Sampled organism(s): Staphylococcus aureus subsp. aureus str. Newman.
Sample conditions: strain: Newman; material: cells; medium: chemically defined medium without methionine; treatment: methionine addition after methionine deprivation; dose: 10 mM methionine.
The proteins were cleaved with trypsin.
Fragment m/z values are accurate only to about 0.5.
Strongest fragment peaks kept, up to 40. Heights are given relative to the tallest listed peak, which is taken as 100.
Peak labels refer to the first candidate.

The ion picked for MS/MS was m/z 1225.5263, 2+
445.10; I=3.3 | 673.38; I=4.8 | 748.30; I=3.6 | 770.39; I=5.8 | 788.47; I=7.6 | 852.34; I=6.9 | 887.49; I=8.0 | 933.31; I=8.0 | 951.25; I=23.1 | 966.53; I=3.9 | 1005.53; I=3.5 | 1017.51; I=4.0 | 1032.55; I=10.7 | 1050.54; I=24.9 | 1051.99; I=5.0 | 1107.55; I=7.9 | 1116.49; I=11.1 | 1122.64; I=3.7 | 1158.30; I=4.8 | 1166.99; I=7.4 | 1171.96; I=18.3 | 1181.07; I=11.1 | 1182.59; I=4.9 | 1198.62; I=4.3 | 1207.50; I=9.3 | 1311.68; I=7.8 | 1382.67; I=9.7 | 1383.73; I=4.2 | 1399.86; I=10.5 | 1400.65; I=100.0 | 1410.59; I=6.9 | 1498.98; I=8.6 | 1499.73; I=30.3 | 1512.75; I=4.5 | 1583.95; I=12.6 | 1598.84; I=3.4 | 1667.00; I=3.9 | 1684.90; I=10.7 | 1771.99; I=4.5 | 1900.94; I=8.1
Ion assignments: 1400.65 = y13 | 1499.73 = y14 | 1050.54 = b9 | 951.25 = b17(2+) | 1583.95 = b14 | 1181.07 = b21(2+) | 1116.49 = b20(2+) | 1032.55 = b9-H2O | 1684.90 = b15 | 1382.67 = y13-H2O | 1900.94 = b17 | 933.31 = b8-H2O | 1166.99 = y21-H2O(2+) | 852.34 = b7 | 1051.99 = b19(2+) | 1771.99 = b16 | 1512.75 = b13 | 1383.73 = y13-H2O+i | 748.30 = y7-H2O | 1598.84 = y15
Proposed peptides: {"VYDETDEVVPDK[+8.0142]NATSEDSEEA": "confident, 99%"}
Modifications: a heavy SILAC label on K12 | Formula: C94[13C]6H152N22[15N]2O47 | Calculated monoisotopic mass: 2449.0384 Da | Error: -0.1 ppm | Explained intensity: 69% | Backbone bonds with an ion: 11 of 21 | Taxon: Staphylococcus aureus | Order taken from the database: V1-E7, P10-N13, D18-S19